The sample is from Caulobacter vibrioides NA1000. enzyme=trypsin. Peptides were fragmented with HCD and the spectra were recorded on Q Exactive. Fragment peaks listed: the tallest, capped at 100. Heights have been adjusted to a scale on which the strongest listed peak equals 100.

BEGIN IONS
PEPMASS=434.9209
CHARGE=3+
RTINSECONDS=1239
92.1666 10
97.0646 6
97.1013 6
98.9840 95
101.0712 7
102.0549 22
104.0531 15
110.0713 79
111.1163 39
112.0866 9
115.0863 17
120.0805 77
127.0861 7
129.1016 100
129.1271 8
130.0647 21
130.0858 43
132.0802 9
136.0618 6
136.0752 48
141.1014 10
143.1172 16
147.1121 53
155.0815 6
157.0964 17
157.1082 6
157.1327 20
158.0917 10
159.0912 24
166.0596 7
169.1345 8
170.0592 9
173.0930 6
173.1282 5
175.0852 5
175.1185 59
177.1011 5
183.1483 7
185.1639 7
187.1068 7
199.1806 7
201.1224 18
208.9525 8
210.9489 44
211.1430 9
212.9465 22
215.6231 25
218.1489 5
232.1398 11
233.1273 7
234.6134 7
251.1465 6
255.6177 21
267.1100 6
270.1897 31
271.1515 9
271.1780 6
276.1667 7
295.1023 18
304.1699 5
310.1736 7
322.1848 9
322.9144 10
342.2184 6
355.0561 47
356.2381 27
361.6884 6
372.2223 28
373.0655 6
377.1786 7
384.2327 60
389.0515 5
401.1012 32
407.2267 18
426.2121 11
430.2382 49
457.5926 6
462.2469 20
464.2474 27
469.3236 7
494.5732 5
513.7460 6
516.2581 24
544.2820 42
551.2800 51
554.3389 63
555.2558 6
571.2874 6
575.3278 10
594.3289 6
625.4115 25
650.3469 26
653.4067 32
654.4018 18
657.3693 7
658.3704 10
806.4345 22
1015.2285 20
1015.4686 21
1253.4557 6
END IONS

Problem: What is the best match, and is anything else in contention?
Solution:
1. RNIIGVVSGPYK	99%

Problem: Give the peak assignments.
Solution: 147.1121 y1; 310.1736 y2; 407.2267 y3; 464.2474 y4; 551.2800 y5; 650.3469 y6; 806.4345 y8; 271.1515 b2; 384.2327 b3; 554.3389 b5; 653.4067 b6; 129.1016 y1-H2O; 130.0858 y1-NH3; 356.2381 a3; 625.4115 a6; 112.0866 immonium R-NH3; 136.0752 immonium Y

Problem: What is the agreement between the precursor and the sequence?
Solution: Theoretical m/z 434.9225; mass error -3.6 ppm.

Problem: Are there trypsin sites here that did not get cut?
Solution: Number missed: 1, directly after R1.

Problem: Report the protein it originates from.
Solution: TIM-barrel metal-dependent hydrolase (CCNA_03283, A0A0H3CB82), residues 99 to 110.